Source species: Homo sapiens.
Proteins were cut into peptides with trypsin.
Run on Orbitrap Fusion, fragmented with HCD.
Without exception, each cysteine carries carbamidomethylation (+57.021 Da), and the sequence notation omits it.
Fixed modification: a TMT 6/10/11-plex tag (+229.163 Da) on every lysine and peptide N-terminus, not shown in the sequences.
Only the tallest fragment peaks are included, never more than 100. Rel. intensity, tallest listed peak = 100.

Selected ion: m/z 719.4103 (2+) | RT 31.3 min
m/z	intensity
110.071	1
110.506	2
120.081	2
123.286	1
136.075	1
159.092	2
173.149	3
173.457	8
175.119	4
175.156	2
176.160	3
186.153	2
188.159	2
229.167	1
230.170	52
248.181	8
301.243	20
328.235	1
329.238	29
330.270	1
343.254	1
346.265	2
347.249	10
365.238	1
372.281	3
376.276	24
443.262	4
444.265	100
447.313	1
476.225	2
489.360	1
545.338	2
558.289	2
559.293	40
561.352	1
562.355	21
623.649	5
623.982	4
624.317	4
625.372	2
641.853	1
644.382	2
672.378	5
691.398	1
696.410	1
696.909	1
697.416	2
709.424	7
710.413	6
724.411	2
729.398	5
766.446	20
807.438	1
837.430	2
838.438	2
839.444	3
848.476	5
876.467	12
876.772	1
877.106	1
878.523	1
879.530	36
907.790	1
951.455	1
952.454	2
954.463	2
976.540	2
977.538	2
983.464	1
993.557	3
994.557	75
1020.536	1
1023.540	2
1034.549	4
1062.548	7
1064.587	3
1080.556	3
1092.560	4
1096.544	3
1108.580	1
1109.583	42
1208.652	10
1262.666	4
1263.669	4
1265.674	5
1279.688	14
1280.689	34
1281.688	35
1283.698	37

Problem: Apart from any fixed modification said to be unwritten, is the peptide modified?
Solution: Yes, the peptide bears deamidation on N2.

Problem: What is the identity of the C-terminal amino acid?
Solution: Lysine, i.e. K.

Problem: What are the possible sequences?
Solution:
1. VN(+0.98)DIGFWK, almost certain, 99%

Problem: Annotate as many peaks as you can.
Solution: [(120.081, "immonium F"), (159.092, "immonium W"), (230.170, "tag ion"), (301.243, "a1"), (329.238, "b1"), (376.276, "y1"), (444.265, "b2"), (559.293, "b3"), (562.355, "y2"), (644.382, "a4"), (672.378, "b4"), (709.424, "y3"), (710.413, "p-H2O++"), (729.398, "b5"), (766.446, "y4"), (848.476, "a6"), (876.467, "b6"), (879.530, "y5"), (976.540, "y6-H2O"), (977.538, "y6-NH3"), (994.557, "y6"), (1034.549, "a7"), (1062.548, "b7"), (1092.560, "y7-NH3"), (1109.583, "y7")]

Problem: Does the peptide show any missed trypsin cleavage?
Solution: None.

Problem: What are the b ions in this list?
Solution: b1, b2, b3, b4, b5, b6 and b7.

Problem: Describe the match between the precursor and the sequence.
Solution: By calculation the m/z is 719.4107, which means an error of -0.6 ppm.

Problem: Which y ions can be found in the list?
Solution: y1, y2, y3, y4, y5, y6 and y7.